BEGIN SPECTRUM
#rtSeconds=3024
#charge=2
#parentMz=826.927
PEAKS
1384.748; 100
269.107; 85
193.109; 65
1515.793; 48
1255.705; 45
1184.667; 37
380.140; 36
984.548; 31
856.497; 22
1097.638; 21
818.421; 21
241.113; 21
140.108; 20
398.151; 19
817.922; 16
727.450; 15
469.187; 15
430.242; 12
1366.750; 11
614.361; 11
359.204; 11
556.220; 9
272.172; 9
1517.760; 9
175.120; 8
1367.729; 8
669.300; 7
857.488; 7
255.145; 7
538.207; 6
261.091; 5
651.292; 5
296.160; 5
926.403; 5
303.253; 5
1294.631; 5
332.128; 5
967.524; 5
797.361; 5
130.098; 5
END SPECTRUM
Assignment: HMEASLQELK[Propionyl]ASPR
Est. probability: 0.90
Intensity explained: 85% | Bond coverage: 13 of 13 | Source protein: Insulin-like growth factor-binding protein 5 (IGFBP5, P24593) | Protein's organism: Homo sapiens | Observed mass: 1651.839 Da
Peak labels: {"175.12": "y1", "272.17": "y2", "359.20": "y3", "430.24": "y4", "614.36": "y5", "727.45": "y6", "856.50": "y7", "984.55": "y8", "1097.64": "y9", "1184.67": "y10", "1255.71": "y11", "1384.75": "y12", "1515.79": "y13", "269.11": "b2", "398.15": "b3", "469.19": "b4", "556.22": "b5", "669.30": "b6", "797.36": "b7", "926.40": "b8", "1294.63": "b11", "255.15": "y2-NH3", "967.52": "y8-NH3", "1366.75": "y12-H2O", "1367.73": "y12-NH3", "380.14": "b3-H2O", "538.21": "b5-H2O", "651.29": "b6-H2O", "241.11": "a2", "817.92": "parent-H2O^2", "818.42": "parent-NH3^2", "261.09": "int ME", "332.13": "int MEA"}

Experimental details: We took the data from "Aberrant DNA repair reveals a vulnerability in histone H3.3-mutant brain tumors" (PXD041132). The material is from Homo sapiens. Recorded for this sample: strain: U2OS; material: cells (histone gel bands from total extract). Protease for the digest: trypsin. Instrument and fragmentation method: Q Exactive HF, HCD.